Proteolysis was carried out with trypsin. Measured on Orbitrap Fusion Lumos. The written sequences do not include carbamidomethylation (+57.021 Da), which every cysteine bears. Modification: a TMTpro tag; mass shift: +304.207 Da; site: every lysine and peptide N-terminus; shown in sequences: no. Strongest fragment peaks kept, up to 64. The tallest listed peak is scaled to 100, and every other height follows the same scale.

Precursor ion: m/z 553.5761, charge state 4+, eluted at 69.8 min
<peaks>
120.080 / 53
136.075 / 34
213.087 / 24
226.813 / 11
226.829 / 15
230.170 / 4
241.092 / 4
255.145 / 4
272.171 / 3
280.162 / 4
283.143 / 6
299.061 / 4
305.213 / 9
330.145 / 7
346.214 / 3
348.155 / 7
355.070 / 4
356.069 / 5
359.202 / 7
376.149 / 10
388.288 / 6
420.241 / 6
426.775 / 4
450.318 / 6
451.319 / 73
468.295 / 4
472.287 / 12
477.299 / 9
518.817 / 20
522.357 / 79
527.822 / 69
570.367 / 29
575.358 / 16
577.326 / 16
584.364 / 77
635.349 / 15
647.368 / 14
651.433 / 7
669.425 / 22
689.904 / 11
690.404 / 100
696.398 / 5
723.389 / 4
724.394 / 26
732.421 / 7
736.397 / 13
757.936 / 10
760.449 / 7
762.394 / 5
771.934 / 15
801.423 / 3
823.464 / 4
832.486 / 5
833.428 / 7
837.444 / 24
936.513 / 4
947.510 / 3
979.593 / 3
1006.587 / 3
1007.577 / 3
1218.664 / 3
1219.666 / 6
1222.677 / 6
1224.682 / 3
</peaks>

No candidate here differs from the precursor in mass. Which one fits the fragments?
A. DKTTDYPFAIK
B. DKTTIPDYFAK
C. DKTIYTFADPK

DKTTIPDYFAK, option B. Matched fragment ions of the b and y series: 5 for A, 12 for B and 4 for C.

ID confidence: near certain
Fragment matches: [(690.404, "b7++"), (522.357, "y2"), (584.364, "b5++"), (451.319, "y1"), (527.822, "b4++"), (120.080, "imm. F"), (136.075, "imm. Y"), (213.087, "internal PD"), (669.425, "y3"), (518.817, "b4-H2O++"), (575.358, "b5-H2O++"), (771.934, "b8++"), (376.149, "internal PDY"), (477.299, "b3++"), (305.213, "tag ion"), (420.241, "b1"), (832.486, "y4"), (468.295, "b3-H2O++"), (426.775, "b2++"), (947.510, "y5")]
Probable co-eluting peptide: NGTFVTTYLSPR, 3+, precursor 553.97. Ions: y2 272.171, y3 359.202, y4 472.287, b3 577.326, y5 635.349, b4 724.394, y6 736.397, b5 823.464, y7 837.444, y8 936.513